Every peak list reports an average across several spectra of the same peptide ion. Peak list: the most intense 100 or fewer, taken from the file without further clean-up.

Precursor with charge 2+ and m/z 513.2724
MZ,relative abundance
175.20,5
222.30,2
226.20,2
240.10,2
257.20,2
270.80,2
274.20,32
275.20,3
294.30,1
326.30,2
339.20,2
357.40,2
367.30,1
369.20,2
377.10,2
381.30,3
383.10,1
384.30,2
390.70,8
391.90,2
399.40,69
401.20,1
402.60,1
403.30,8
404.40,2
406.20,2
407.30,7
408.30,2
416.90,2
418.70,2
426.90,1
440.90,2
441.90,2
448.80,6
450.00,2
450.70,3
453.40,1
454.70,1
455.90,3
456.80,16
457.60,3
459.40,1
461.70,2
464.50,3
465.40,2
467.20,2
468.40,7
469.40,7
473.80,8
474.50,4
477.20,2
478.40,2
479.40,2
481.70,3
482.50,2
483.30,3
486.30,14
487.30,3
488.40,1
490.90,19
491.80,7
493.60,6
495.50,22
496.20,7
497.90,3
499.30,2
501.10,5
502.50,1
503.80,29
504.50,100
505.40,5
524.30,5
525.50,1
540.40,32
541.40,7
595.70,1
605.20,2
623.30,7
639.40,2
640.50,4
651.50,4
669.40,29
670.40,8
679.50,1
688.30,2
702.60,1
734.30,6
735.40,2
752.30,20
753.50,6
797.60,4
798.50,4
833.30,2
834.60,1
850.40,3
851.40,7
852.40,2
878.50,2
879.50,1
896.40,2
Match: LDKEHEVR
ID confidence: high
Calculated monoisotopic mass: 1024.5302 Da
Share of listed intensity explained: 57%
Bonds covered: 7 of 7
Taxon: Rattus norvegicus
Peaks accounted for:
175.20: y1
274.20: y2
403.30: y3
540.40: y4
669.40: y5
399.40: y6²⁺
456.80: y7²⁺
486.30: b4
623.30: b5
752.30: b6
851.40: b7
734.30: b6-H2O
390.70: y6-H2O²⁺ or y6-NH3²⁺
504.50: parent-H2O²⁺
404.40: y3 iso1
487.30: b4 iso1
541.40: y4 iso1
670.40: y5 iso1
852.40: b7 iso1

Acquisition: Organism(s): Rattus norvegicus. Precursors were fragmented using CID. Fragment m/z values are accurate only to about 0.5.